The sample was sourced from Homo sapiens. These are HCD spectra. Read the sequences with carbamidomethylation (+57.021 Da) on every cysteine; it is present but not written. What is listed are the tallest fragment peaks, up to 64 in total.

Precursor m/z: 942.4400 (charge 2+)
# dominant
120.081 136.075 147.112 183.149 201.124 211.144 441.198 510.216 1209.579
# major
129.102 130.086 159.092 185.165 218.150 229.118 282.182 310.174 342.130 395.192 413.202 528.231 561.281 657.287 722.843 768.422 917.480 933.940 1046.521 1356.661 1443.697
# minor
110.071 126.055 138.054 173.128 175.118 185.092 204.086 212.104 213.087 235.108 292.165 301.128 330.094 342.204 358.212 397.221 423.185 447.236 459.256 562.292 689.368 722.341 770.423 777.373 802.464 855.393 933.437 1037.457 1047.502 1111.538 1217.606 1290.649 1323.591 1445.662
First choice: (-17.03)-QETVSFYEDLKNHYK
Probability correct: 90%
Other contenders: none
PTMs: cyclisation to pyroglutamate on the N-terminus
Elemental formula: C86H122N20O28
Explained intensity: 64%
Bond coverage: 12 of 14
Ions assigned:
Imm-H	110.071
Imm-F	120.081
y1-H2O	129.102
y1-NH3	130.086
Imm-Y	136.075
y1	147.112
internal-TV-CO	173.128
internal-TV	201.124
a2	213.087
internal-DL	229.118
internal-SF	235.108
y2-H2O	292.165
internal-HY	301.128
y2	310.174
b3	342.130
a4	413.202
b4-H2O	423.185
b4	441.198
y3	447.236
b5-H2O	510.216
b5	528.231
y4	561.281
b6-H2O	657.287
y5	689.368
y11^2	722.341
y6	802.464
y7	917.480
p-H2O^2	933.437
p-NH3^2	933.940
y8	1046.521
y9	1209.579
b11	1323.591
y10	1356.661
y11	1443.697